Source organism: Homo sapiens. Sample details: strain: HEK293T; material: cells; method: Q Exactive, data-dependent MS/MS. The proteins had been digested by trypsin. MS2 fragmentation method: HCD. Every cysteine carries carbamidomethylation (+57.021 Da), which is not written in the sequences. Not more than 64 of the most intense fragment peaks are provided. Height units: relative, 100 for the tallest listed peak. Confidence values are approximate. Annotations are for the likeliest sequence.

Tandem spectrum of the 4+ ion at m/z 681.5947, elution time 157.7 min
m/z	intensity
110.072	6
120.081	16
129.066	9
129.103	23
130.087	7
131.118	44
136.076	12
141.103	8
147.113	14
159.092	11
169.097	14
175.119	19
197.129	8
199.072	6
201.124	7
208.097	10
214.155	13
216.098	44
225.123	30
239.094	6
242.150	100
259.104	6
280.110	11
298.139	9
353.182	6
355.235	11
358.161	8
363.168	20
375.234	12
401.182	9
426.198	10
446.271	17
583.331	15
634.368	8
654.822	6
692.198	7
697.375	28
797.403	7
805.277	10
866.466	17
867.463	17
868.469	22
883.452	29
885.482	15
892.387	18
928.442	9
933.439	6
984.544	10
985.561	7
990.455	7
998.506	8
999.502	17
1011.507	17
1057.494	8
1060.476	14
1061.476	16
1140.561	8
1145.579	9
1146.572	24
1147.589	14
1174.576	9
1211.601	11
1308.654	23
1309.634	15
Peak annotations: 175.119 -> y1; 375.234 -> y3; 446.271 -> y4; 583.331 -> y5; 697.375 -> y6; 883.452 -> y7; 1011.507 -> y8; 1140.561 -> y9; 1211.601 -> y10; 1308.654 -> y11; 654.822 -> y11^2; 242.150 -> b2; 355.235 -> b3; 225.123 -> b2-17; 928.442 -> b8-17; 214.155 -> a2; 298.139 -> int. PAE; 358.161 -> int. LED; 426.198 -> int. PAEQ; 110.072 -> imm H; 159.092 -> imm W
ID: IQLQSCSKLEDLPAEQWNHATVR (very strong)
Modified residues: only the fixed ones